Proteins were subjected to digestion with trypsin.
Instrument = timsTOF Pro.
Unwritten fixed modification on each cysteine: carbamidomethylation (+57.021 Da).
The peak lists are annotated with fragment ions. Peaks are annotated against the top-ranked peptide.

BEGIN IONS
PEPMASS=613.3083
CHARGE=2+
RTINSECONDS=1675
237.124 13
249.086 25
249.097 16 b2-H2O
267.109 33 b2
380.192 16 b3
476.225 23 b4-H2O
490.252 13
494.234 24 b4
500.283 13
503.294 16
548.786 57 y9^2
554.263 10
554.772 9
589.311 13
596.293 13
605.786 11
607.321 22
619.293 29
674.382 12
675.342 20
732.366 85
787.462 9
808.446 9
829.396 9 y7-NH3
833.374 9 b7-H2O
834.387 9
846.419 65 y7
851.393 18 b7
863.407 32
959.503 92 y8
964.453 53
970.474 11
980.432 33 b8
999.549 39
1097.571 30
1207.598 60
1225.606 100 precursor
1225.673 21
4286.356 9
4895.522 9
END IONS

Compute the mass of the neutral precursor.
With 1.00728 as the proton mass, (m/z − 1.00728) × 2 = 1224.602 Da.

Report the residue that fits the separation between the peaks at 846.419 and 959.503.
The two peaks differ by 113.084; this matches leucine or isoleucine (L/I), residue mass 113.084.

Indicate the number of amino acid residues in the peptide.
10 residues.

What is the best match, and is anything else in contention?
{"EHLNVEEEVK": "99%"}

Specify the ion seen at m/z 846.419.
Ion y7 is the peak at m/z 846.419: the last 7 residues (NVEEEVK), charge 1+.